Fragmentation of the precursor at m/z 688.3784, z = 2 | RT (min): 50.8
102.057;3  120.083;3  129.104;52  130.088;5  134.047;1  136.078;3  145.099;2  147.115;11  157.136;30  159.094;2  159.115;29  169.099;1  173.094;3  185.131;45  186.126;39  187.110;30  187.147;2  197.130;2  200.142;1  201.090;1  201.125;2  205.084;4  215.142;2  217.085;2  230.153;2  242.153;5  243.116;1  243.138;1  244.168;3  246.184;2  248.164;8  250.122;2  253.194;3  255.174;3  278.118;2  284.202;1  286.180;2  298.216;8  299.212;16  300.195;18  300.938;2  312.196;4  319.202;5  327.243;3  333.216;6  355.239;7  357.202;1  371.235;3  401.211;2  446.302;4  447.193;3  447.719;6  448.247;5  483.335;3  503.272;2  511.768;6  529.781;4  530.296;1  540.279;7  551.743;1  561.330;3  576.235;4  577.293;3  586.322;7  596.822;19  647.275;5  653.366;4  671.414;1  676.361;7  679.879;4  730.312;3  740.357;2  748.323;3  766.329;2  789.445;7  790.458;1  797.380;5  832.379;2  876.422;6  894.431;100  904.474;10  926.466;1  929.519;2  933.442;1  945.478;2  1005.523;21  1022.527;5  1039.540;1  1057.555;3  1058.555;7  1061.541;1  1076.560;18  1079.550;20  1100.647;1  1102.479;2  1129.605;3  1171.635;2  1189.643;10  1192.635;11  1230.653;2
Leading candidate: SVLATDIDDISVK
Est. probability: 99%
Mods: none | Theoretical neutral mass: 1374.7242 Da | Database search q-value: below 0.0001 | Protein match: Ribosomal protein L11 methyltransferase (prmA, A0A9Q3SYN9) | Position in protein: 176-188 | Neutral mass: 1374.742 Da | Order not shown by the fragments: S1-V2
Peak assignments:
  129.104 y1-H2O
  130.088 y1-NH3
  147.115 y1
  159.115 a2
  169.099 b2-H2O
  187.110 b2
  246.184 y2
  284.202 int VLA
  286.180 int LAT
  300.195 b3
  333.216 y3
  371.235 b4
  401.211 int LATD
  446.302 y4
  529.781 y10-H2O++
  561.330 y5
  586.322 y11-H2O++
  676.361 y6
  789.445 y7
  904.474 y8
  1005.523 y9
  1058.555 y10-H2O
  1076.560 y10
  1171.635 y11-H2O
  1189.643 y11

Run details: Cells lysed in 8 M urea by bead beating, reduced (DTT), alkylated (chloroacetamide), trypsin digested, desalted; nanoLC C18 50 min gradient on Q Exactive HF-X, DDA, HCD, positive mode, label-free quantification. Conditions of this sample: material: bacterial cells; medium: meat simulation medium; time: exponential growth phase. Digestion of the proteins employed trypsin. Instrument and fragmentation method: Q Exactive HF-X, HCD.